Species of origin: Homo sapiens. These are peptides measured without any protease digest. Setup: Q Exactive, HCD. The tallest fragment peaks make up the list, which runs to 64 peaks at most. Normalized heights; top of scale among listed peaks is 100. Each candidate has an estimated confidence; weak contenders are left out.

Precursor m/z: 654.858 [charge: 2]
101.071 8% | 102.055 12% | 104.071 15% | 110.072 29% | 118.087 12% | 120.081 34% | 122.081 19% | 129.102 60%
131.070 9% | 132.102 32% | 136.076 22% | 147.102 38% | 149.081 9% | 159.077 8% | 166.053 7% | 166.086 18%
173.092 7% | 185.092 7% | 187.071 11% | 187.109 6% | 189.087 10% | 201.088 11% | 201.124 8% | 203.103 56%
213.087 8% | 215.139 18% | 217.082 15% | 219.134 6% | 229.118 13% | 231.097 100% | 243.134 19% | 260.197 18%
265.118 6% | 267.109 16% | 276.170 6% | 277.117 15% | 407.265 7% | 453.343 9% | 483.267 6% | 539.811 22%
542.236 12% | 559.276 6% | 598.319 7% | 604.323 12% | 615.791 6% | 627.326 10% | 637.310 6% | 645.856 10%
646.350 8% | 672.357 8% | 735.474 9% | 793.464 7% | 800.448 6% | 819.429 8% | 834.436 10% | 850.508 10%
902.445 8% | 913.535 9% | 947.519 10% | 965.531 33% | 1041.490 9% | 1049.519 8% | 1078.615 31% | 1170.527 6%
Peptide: TEIDDTKVFKI - confident
PTMs: none
Chemical formula: C59H97N13O20
Cleavages seen: 7 of 10
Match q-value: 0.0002
Protein: Disheveled-associated activator of morphogenesis 1 (DAAM1, Q9Y4D1)
Protein positions: 629-639
Order not shown by the fragments: T1-E2, T6-V8
Interpreted peaks:
m/z 102.055: immonium E
m/z 120.081: immonium F
m/z 132.102: y1+
m/z 189.087: internal DT-CO
m/z 201.124: internal ID-CO
m/z 203.103: a2+
m/z 213.087: b2-H2O+
m/z 215.139: internal EI-CO
m/z 217.082: internal DT
m/z 229.118: internal ID
m/z 231.097: b2+
m/z 243.134: internal EI
m/z 260.197: y2+
m/z 276.170: internal FK
m/z 407.265: y3+
m/z 483.267: y8++
m/z 539.811: y9++
m/z 645.856: precursor-H2O++
m/z 646.350: precursor-NH3++
m/z 735.474: y6+
m/z 850.508: y7+
m/z 902.445: b8+
m/z 947.519: y8-H2O+
m/z 965.531: y8+
m/z 1049.519: b9+
m/z 1078.615: y9+